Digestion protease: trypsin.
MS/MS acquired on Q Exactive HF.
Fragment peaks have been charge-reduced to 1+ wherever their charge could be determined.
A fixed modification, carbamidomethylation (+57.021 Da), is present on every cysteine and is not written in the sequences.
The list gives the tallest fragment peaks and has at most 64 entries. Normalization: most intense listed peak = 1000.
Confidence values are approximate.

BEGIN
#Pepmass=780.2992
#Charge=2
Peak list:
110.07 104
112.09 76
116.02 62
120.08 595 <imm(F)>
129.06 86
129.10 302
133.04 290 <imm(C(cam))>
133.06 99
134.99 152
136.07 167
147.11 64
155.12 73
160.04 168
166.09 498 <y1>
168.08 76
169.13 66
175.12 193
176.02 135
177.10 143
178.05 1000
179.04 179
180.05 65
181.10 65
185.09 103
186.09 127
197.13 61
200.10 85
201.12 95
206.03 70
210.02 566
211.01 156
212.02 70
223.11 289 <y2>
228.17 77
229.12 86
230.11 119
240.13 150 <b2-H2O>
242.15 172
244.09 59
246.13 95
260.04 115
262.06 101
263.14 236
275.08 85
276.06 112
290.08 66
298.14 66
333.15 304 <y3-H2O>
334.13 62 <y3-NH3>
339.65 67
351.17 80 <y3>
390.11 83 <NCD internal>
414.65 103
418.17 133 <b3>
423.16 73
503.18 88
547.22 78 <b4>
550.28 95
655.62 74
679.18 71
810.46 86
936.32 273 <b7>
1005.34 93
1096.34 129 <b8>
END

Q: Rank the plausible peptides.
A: KECENCDCLQGF - secure, 99%

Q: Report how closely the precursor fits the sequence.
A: The error is -0.8 ppm relative to the theoretical m/z of 780.2998.

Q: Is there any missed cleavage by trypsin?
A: Missed sites: 1, after K1.

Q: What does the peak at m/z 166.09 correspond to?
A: m/z 166.09 corresponds to y1, i.e. the last residue (F), charge 1+.

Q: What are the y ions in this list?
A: y1, y2 and y3.